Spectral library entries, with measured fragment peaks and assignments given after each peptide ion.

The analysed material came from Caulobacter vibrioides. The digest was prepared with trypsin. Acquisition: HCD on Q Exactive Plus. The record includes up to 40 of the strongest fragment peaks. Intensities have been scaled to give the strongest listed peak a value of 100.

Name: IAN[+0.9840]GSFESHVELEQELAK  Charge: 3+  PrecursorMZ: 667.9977
[147.113,37.9%] y1
[157.134,100.0%] a2
[173.092,8.3%]
[175.119,19.8%]
[185.128,66.1%] b2
[201.124,20.3%] y2-NH3
[218.150,30.5%] y2
[229.117,13.7%] internal-VE
[239.095,8.0%]
[331.197,25.6%]
[331.235,19.6%] y3
[342.205,9.6%]
[343.106,41.6%]
[355.071,15.4%]
[356.070,8.9%]
[359.029,51.5%]
[360.029,55.8%]
[518.257,17.1%]
[588.338,16.0%] y5
[746.383,27.3%]
[760.291,9.1%]
[781.432,8.1%]
[791.372,44.7%]
[817.433,8.0%]
[823.402,18.2%] y14++
[830.460,15.8%] y7
[834.419,8.1%]
[851.915,22.9%] y15++
[862.405,53.8%]
[894.402,17.0%]
[900.922,14.9%] y16-NH3++
[909.433,63.9%] y16++
[936.440,9.5%] y17-NH3++
[944.950,57.3%] y17++
[959.502,28.6%] y8
[975.496,25.2%]
[1058.575,22.6%] y9
[1195.625,18.0%] y10
[1230.537,8.9%]
[1282.667,20.8%] y11
P(correct): 99%

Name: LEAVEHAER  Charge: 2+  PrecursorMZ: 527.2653
[84.045,10.1%] imm. E-H2O
[84.081,9.6%]
[86.097,100.0%] imm. L/I
[87.056,11.2%]
[88.040,30.9%]
[101.072,10.1%]
[102.055,11.6%] imm. E
[110.072,15.2%] imm. H
[113.071,6.1%]
[120.081,6.1%]
[129.103,9.4%]
[141.066,33.0%]
[143.118,12.1%]
[158.092,79.0%] y1-NH3
[159.092,13.1%]
[169.061,15.5%]
[175.119,21.0%] y1
[186.087,80.8%]
[188.071,39.1%]
[205.097,20.1%]
[215.139,41.7%] a2
[243.109,9.3%]
[243.134,44.4%] b2
[256.632,6.1%] y4++
[314.171,20.0%] b3
[368.202,11.9%]
[375.198,5.1%] y3
[397.701,5.5%]
[406.209,25.7%] y7++
[461.722,10.2%] y8-H2O++
[512.258,27.9%] y4
[641.302,25.6%] y5
[664.350,12.1%]
[714.365,4.9%]
[740.366,14.8%] y6
[811.413,80.5%]
[849.431,4.9%]
[868.442,50.8%]
[940.445,11.0%] y8
[949.462,14.8%]
P(correct): 90%